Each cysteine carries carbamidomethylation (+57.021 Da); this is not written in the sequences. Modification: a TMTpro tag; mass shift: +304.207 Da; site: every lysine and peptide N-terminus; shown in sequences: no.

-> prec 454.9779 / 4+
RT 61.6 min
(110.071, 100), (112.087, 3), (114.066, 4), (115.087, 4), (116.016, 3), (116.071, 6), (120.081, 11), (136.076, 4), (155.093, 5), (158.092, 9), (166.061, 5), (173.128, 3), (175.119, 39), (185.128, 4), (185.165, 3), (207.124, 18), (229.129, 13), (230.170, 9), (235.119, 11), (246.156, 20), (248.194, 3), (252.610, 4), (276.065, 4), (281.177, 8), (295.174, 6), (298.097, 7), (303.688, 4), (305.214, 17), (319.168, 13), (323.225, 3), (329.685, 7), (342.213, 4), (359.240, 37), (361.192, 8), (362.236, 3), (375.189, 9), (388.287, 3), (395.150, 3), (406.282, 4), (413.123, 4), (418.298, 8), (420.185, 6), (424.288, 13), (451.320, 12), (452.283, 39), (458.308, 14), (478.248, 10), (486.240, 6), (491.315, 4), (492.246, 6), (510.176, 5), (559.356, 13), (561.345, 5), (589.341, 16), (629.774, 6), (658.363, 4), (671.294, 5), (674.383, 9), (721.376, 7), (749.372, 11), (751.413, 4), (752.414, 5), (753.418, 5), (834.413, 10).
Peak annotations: 110.071 [imm H] | 175.119 [y1] | 452.283 [b1] | 359.240 [y3] | 246.156 [y2] | 207.124 [PH-CO internal] | 305.214 [intact tag] | 589.341 [b2] | 458.308 [y4] | 559.356 [y5] | 424.288 [a1] | 229.129 [y2-NH3] | 120.081 [imm F] | 235.119 [PH internal] | 749.372 [b3] | 834.413 [y7] | 375.189 [b3^2] | 158.092 [y1-NH3] | 674.383 [y6] | 298.097 [HC internal] | 721.376 [a3] | 629.774 [b7^2] | 420.185 [b7^3] | 486.240 [y8^2] | 295.174 [b2^2] | 492.246 [b5^2] | 561.345 [a2] | 510.176 [PHCD internal] | 671.294 [b8-H2O^2] | 413.123 [HCD internal] | 342.213 [y3-NH3] | 185.128 [IA internal] | 276.065 [CD internal] | 112.087 [imm R-NH3] | 395.150 [HCP internal]
Likeliest peptide: FHCPHCDTVIAR 0.99
Mods: only the fixed ones
Error: -0.5 ppm
Matched intensity: 76%
Protein match: Transcriptional repressor CTCF (CTCF, P49711)
Protein's organism: Homo sapiens
Precursor neutral mass: 1815.882 Da
Stretches of unproven order: none

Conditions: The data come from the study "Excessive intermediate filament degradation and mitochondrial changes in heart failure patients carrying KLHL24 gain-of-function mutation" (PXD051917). The sample was sourced from Homo sapiens. The proteins were cleaved with trypsin. Spectra were acquired by HCD fragmentation; the instrument was Orbitrap Exploris 480.